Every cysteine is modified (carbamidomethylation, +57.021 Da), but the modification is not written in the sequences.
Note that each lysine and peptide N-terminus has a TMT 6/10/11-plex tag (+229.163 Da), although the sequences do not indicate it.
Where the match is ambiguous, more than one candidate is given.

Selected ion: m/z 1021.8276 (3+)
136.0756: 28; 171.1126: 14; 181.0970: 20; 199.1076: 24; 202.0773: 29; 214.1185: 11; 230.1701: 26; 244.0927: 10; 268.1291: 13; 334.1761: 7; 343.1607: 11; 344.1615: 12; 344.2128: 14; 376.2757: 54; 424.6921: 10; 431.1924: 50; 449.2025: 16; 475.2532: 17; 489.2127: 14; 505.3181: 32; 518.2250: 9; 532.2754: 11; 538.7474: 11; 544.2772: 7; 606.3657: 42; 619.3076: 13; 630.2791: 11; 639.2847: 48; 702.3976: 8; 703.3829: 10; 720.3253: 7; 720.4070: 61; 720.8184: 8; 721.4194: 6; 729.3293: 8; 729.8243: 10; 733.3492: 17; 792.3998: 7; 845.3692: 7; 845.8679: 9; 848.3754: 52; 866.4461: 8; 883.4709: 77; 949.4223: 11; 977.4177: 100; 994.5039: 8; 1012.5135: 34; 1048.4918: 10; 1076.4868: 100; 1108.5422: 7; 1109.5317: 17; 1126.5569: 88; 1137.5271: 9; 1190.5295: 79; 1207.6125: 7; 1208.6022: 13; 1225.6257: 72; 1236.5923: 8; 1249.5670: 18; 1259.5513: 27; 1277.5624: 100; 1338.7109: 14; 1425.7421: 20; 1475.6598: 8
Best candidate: NMGSNDEVNSPTYSIVNEYNTEK
Chance of being right: 99%
Alternative assignments: none found
Modifications: only the fixed ones
Elemental formula: C124[13C]8H205N31[15N]2O48S
Precursor error: +2.1 ppm
Matched intensity: 81%
Backbone bonds with an ion: 21 of 22
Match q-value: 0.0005
From protein: tRNA threonylcarbamoyladenosine biosynthesis protein TsaE (tsaE, A0A411DQH8)
Residues: 47-69
Order not fixed by the main ion series: P11-T12
Assignments: b10 = 1277.5624; b7 = 977.4177; b8 = 1076.4868; y7 = 1126.5569; b9 = 1190.5295; y5 = 883.4709; y8 = 1225.6257; y4 = 720.4070; y1 = 376.2757; b6 = 848.3754; y3 = 606.3657; y6 = 1012.5135; y2 = 505.3181; imm(Y) = 136.0756; b10-H2O = 1259.5513; cleaved tag = 230.1701; internal-PT = 199.1076; internal-PT-H2O = 181.0970; y10 = 1425.7421; a10 = 1249.5670; b2 = 475.2532; b5 = 733.3492; y7-NH3 = 1109.5317; internal-SPTY = 449.2025; y9 = 1338.7109; b1 = 344.2128; internal-PT-CO = 171.1126; y8-NH3 = 1208.6022; b4 = 619.3076; b3 = 532.2754; internal-EVN = 343.1607; internal-VN = 214.1185; a7 = 949.4223; a8 = 1048.4918; internal-NE = 244.0927; y4-NH3 = 703.3829; y4-H2O = 702.3976; b12 = 1475.6598; y5-NH3 = 866.4461; y17^2+ = 1108.5422; y8-H2O = 1207.6125

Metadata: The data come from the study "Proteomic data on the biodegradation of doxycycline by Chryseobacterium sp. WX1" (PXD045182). The sample material stems from Chryseobacterium sp. P567. Sample conditions: strain: WX1; material: cells; time: 24 h; medium: doxycycline degradation medium. Protease for the digest: trypsin. Instrument = Orbitrap Exploris 480; fragmentation = HCD.